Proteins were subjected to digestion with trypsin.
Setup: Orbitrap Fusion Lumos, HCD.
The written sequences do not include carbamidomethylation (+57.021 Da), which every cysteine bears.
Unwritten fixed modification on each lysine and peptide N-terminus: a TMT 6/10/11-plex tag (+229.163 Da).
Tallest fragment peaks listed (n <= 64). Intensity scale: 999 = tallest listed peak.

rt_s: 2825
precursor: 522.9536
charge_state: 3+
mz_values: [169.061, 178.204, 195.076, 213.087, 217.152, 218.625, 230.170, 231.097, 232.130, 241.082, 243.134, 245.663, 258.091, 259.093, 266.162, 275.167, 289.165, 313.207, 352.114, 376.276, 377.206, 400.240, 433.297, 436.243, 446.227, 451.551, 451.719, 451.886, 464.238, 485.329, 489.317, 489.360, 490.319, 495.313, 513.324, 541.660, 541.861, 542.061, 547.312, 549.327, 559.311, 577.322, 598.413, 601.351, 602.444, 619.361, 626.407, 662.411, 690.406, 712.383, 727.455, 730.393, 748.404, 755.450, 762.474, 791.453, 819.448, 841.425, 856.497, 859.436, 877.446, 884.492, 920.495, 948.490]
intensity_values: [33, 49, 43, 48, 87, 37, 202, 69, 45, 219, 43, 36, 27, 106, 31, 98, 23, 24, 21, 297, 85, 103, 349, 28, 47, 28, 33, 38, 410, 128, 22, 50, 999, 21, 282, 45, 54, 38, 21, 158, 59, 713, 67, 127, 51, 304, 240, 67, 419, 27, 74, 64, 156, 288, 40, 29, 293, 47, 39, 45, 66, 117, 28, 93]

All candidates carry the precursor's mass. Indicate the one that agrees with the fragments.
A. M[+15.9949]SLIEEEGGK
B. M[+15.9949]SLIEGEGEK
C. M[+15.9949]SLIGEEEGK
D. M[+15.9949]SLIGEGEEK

M[+15.9949]SLIEEEGGK (A).

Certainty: very high
Fragment matches:
- y3, 490.319
- b3, 577.322
- b4, 690.406
- b2, 464.238
- y2, 433.297
- y4, 619.361
- y1, 376.276
- b5, 819.448
- b5-CH4SO, 755.450
- b3-CH4SO, 513.324
- b4-CH4SO, 626.407
- internal EE-H2O, 241.082
- whole tag, 230.170
- a3, 549.327
- y5, 748.404
- y4-H2O, 601.351
- b6-CH4SO, 884.492
- internal EE, 259.093
- b2-CH4SO, 400.240
- b6, 948.490
- y2^2, 217.152
- b1, 377.206
- internal EE-CO, 231.097
- a4, 662.411
- y6, 877.446
- y5-H2O, 730.393
- b3-H2O, 559.311
- b2-H2O, 446.227
- y6-H2O, 859.436
- internal IE, 243.134
- y3^2, 245.663
- a5, 791.453
- a2, 436.243
- a6, 920.495